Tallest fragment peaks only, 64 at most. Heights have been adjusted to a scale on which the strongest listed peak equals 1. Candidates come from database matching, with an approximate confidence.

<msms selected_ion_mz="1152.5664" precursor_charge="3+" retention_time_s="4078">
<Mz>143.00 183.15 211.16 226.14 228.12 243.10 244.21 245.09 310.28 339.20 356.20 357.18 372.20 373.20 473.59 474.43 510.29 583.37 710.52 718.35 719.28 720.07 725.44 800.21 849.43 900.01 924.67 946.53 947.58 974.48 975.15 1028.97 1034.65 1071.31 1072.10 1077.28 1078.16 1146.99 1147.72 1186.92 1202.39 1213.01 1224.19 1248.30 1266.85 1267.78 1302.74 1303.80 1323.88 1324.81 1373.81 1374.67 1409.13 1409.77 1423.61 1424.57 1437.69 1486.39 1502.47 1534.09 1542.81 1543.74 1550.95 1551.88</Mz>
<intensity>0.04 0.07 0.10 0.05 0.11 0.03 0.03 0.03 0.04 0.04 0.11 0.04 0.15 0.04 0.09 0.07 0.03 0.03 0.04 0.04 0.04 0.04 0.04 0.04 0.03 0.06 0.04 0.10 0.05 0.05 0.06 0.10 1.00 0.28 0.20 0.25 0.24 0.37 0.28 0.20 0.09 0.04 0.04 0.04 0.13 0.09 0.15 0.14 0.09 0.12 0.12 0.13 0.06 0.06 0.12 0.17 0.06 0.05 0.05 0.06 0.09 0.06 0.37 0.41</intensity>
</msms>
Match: LNQPGSIVDEGEHSFGRQSDPFTNVTASLPQK - 90%
Modifications: none
Chemical formula: C149H231N43O52
Theoretical neutral mass: 3454.6753 Da
Precursor error: +0.6 ppm
Matched intensity: 50%
Backbone bonds with an ion: 11 of 31
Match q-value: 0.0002
Source protein: Rab11 family-interacting protein 2 (Rab11fip2, G3XA57)
Position in protein: 283-314
Observed mass: 3454.677 Da
Residues whose order the peaks leave open: L1-N2, S6-I7, G11-D20, P21-S28, P30-K32
Peak assignments:
211.16	b2-NH3
228.12	b2
243.10	y4²⁺
339.20	b3-NH3
356.20	b3
357.18	b3 isotope
372.20	y3
373.20	y3 isotope
510.29	b5
710.52	b7
924.67	b9
1028.97	b29³⁺
1034.65	y29³⁺
1077.28	y30³⁺ or b20²⁺
1146.99	parent-H2O³⁺
1202.39	y22²⁺
1266.85	y23²⁺
1302.74	y12
1303.80	y12 isotope
1323.88	y24²⁺
1373.81	y25²⁺
1486.39	b28²⁺
1502.47	y28²⁺
1542.81	b29²⁺
1550.95	y29²⁺

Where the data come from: The sample under study is from Mus musculus. Sample conditions: strain: Swiss; material: brain synaptic membrane fraction; time: postnatal day 15; extract: immunoprecipitation, on-bead tryptic digest. Proteolytic enzyme: trypsin. Tandem mass spectra were obtained on Orbitrap Fusion Lumos by means of HCD fragmentation. Fragment masses are of low resolution, good to about 0.5 m/z.